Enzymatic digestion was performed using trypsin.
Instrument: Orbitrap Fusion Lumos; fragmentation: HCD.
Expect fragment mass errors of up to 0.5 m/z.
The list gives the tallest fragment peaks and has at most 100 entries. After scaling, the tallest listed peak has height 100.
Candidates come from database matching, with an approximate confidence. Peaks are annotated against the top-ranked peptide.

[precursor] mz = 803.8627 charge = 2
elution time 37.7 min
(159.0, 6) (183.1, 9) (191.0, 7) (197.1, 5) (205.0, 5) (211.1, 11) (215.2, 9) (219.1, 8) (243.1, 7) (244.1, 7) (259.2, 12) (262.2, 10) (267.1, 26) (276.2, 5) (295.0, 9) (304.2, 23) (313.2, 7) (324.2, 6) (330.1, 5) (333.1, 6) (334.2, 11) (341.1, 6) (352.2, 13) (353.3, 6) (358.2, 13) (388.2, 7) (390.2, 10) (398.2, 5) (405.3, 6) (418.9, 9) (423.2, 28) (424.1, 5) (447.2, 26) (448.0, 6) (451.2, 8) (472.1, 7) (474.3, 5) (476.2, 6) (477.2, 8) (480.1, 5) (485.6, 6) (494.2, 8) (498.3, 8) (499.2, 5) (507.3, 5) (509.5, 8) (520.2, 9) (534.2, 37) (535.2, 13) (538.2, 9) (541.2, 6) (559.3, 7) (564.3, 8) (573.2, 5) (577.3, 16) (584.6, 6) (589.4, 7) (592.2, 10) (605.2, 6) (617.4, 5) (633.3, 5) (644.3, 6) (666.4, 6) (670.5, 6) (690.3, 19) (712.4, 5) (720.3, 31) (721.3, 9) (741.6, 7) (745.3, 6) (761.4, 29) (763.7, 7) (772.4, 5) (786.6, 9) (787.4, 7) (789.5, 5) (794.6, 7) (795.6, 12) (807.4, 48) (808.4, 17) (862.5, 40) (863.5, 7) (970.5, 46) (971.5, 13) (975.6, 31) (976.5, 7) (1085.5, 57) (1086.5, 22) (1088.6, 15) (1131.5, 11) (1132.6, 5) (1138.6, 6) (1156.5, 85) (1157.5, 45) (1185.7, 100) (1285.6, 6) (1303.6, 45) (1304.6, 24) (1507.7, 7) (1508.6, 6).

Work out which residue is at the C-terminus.
K (lysine).

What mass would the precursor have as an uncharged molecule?
1605.711 Da [(m/z − 1.00728) × 2].

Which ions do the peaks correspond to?
159.0 -> immonium W | 244.1 -> y2-H2O | 262.2 -> y2 | 276.2 -> a3 | 304.2 -> b3 | 333.1 -> y3 | 390.2 -> y4 | 423.2 -> a4 | 447.2 -> y5 | 451.2 -> b4 | 494.2 -> a5 | 534.2 -> y6 | 535.2 -> y6 M+1 | 720.3 -> y7 | 721.3 -> y7 M+1 | 772.4 -> a7 | 789.5 -> y8-H2O | 795.6 -> precursor-NH3++ | 807.4 -> y8 | 808.4 -> y8 M+1 | 970.5 -> y9 | 971.5 -> y9 M+1 | 1085.5 -> y10 | 1086.5 -> y10 M+1 | 1138.6 -> y11-H2O | 1156.5 -> y11 | 1157.5 -> y11 M+1 | 1285.6 -> y12-H2O | 1303.6 -> y12 | 1304.6 -> y12 M+1 | 1507.7 -> y14 | 1508.6 -> y14 M+1

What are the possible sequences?
VGFFADYSWSGGADK
Confidence in the match: 0.99
Runners-up: none

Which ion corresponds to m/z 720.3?
What appears at m/z 720.3 is y7, namely the last 7 residues (WSGGADK), charge 1+.

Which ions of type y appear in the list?
y2, y3, y4, y5, y6, y7, y8, y9, y10, y11, y12 and y14.